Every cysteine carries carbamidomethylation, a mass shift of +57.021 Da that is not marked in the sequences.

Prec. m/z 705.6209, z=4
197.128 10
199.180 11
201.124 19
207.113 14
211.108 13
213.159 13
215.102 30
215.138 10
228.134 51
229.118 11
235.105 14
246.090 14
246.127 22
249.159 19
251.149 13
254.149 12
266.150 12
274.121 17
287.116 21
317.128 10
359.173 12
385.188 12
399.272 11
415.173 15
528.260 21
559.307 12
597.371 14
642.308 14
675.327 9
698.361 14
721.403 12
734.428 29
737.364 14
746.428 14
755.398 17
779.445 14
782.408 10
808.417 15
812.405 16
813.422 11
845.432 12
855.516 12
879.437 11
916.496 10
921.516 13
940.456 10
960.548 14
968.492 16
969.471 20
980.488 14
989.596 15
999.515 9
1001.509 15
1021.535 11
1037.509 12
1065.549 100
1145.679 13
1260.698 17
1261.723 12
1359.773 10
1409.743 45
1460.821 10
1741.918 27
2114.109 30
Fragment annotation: y5 597.371; y6 +H 734.428; y9 +AAI 989.596; y11 +GV 1145.679; y12 +N(deam) 1260.698; y13 +V 1359.773; y14 +T 1460.821; y17 +GSH 1741.918; y20 +CIV 2114.109; b2 +IN 228.134; b3 +M 359.173; b2-NH3 211.108; internal NMA 317.128
Ranked matches:
  INMAYLCIVGSHTVN(deam)GVAAIHSHLLK [fairly confident]
Chemical formula: C125H203N35O35S2; Mass error: -2.7 ppm; Matched intensity: 23%; Bonds covered: 11 of 25; Source protein: Alpha-1,4 glucan phosphorylase (A0A3Q0KNL7); Protein positions: 433-458; Taxon: Schistosoma mansoni; Neutral mass: 2818.454 Da; Order taken from the database: I1-N2, A4-L6, C7-V9, G10-H12, G16-V17, A18-I20, S22-K26

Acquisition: Sample from Schistosoma mansoni. Conditions of this sample: material: male posterior third (back end); time: adult, 45 days after mouse infection; sex: male. The proteins were cleaved with trypsin.